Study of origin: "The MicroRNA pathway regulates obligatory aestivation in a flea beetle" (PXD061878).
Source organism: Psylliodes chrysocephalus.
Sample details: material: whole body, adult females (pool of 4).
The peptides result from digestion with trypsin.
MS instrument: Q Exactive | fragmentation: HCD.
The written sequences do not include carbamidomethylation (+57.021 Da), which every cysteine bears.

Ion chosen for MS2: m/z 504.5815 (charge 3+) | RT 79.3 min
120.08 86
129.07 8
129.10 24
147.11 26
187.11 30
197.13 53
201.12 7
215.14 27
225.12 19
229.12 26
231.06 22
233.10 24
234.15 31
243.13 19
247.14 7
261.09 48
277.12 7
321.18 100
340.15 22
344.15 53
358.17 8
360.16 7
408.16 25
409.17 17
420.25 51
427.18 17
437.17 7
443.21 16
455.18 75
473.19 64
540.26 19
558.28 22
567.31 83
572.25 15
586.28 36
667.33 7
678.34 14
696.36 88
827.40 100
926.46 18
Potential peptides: {"EIDDLVMEFVSSK": "99%"}
Calculated monoisotopic mass: 1510.7225 Da
Matched intensity: 90%
Bonds covered: 11 of 12
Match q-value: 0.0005
From protein: Upstream activation factor subunit spp27 (PSYICH_LOCUS6111, A0A9P0CUJ4)
Location: 48-60
Taxon: Psylliodes chrysocephalus
Measured neutral mass: 1510.723 Da
Residues whose order the peaks leave open: E1-I2
Marked peaks:
* 120.08 = immonium F
* 129.10 = y1-18
* 147.11 = y1
* 187.11 = int(VS)
* 201.12 = int(ID-28)
* 215.14 = a2
* 225.12 = b2-18
* 229.12 = int(ID)
* 231.06 = int(DD)
* 233.10 = int(ME-28)
* 234.15 = y2
* 243.13 = b2
* 247.14 = int(FV)
* 261.09 = int(ME)
* 277.12 = int(EF)
* 321.18 = y3
* 340.15 = b3-18
* 344.15 = int(IDD)
* 358.17 = b3
* 360.16 = int(VME)
* 408.16 = int(MEF)
* 420.25 = y4
* 443.21 = int(DDLV)
* 455.18 = b4-18
* 473.19 = b4
* 558.28 = a5
* 567.31 = y5
* 586.28 = b5
* 667.33 = b6-18
* 678.34 = y6-18
* 696.36 = y6
* 827.40 = y7
* 926.46 = y8